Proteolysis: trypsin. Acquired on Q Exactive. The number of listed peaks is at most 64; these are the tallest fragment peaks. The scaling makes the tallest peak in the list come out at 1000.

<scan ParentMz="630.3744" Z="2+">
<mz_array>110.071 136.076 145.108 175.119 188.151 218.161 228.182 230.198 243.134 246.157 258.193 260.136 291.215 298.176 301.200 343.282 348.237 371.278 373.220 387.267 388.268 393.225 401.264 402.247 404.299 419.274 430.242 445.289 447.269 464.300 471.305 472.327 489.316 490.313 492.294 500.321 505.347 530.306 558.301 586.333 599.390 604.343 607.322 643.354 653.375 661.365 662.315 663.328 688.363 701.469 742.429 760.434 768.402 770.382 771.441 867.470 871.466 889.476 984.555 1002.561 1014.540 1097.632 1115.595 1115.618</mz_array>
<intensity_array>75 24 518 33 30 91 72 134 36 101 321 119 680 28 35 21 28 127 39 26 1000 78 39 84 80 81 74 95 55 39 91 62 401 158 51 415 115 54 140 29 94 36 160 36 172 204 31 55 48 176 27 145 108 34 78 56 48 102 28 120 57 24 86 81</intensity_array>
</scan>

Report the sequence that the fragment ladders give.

The precursor appears at m/z 630.3744 with charge 2+; its neutral mass is 1258.734 Da.

y-ion ladder, read starting at the C-terminus, from H2O plus a proton (19.018):
y1 291.215: +272.197 = K(+144.10)
y2 388.268: +97.053 = P
y3 489.316: +101.048 = T
y4 604.343: +115.027 = D
y5 661.365: +57.022 = G
y6 760.434: +99.069 = V
y7 889.476: +129.042 = E
y8 1002.561: +113.085 = L/I
Step from the final y ion to the whole peptide (MH+): 257.18 = L/I with the terminal +144.10

b series from the N-terminal end, starting value H+ (1.007):
b1 258.193: +257.186 = L/I with the terminal +144.10
b2 371.278: +113.085 = L/I
b3 500.321: +129.043 = E
b4 599.390: +99.069 = V
b6 771.441: +172.051 = a gap, perhaps D + G
Remainder from the last b ion to MH+ minus water: 470.29 = an unresolved gap

The matching sequence is [iTRAQ4plex]-IIEVGDTPK[iTRAQ4plex], which has a calculated mass of 1258.738 Da. Note that the steps do not separate L from I.

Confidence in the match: 0.99
Marked peaks:
388.268: y2
291.215: y1
145.108: intact tag
500.321: b3
489.316: y3
258.193: b1
661.365: y5
760.434: y6
230.198: a1
371.278: b2
1002.561: y8
889.476: y7
599.390: b4
471.305: y3-18
771.441: b6
472.327: a3
871.466: y7-18
643.354: y5-18
243.134: int. IE
604.343: y4
586.333: y4-18
984.555: y8-18
742.429: y6-18
343.282: a2